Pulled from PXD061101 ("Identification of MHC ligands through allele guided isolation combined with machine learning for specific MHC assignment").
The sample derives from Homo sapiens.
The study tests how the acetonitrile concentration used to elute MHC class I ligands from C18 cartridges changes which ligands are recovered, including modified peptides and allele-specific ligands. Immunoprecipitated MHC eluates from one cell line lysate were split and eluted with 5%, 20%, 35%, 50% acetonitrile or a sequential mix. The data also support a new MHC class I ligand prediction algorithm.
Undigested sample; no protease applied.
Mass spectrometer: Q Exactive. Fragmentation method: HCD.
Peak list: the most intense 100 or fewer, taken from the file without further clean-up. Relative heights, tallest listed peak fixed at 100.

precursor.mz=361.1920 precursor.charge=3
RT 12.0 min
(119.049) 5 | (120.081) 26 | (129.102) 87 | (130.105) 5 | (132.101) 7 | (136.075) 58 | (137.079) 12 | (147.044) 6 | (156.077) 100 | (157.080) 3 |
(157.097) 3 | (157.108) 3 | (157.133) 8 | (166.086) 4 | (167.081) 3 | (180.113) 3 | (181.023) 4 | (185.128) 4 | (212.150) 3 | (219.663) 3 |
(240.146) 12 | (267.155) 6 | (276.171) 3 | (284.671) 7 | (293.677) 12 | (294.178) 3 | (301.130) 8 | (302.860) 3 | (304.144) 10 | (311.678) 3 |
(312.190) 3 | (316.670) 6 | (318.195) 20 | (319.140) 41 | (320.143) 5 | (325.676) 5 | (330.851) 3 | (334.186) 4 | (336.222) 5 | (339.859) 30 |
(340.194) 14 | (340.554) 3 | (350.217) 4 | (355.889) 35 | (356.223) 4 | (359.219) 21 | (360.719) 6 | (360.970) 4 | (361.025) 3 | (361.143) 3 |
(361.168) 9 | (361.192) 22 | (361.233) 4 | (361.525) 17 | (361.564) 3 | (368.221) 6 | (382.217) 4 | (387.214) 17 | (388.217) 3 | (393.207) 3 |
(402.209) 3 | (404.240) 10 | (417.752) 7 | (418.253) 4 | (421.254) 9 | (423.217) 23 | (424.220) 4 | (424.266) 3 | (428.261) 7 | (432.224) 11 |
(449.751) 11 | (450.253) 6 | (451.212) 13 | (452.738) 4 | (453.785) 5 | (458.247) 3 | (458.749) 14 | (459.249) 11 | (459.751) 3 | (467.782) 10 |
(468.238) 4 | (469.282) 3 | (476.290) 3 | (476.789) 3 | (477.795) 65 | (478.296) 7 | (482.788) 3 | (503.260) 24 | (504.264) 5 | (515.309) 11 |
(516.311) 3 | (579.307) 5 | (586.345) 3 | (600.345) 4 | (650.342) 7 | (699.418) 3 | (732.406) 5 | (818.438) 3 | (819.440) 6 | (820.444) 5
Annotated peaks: 120.08 (imm. F) | 136.08 (imm. Y) | 137.08 (imm. Y 13C) | 156.08 (y1) | 157.08 (y1 13C) | 240.15 (b2-CH4SO) | 301.13 (y2-H2O) | 304.14 (b2) | 316.67 (b5-H2O²⁺) | 319.14 (y2) | 320.14 (y2 13C) | 325.68 (b5²⁺) | 339.86 (precursor-CH4SO³⁺) | 340.19 (precursor-CH4SO³⁺ 13C) | 361.19 (precursor³⁺) | 361.53 (precursor³⁺ 13C) | 382.22 (b6²⁺) | 387.21 (b3-CH4SO) | 388.22 (b3-CH4SO 13C) | 423.22 (a3) | 424.22 (a3 13C) | 432.22 (y3) | 451.21 (b3) | 476.29 (int(KAIY)) | 503.26 (y4) | 504.26 (y4 13C) | 515.31 (b4-CH4SO) | 516.31 (b4-CH4SO 13C) | 579.31 (b4) | 586.35 (b5-CH4SO) | 650.34 (b5)
Candidate: RM(ox)FKAIYH (confident, 99%)
Mods: oxidation on M2 | Calculated monoisotopic mass: 1080.5539 Da | Share of listed intensity explained: 48% | Bond coverage: 6 of 7 | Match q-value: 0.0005 | Source protein: Xylosyltransferase 1 (XYLT1, Q86Y38) | Location: 344-351 | Neutral mass: 1080.554 Da | Residues whose order the peaks leave open: R1-M2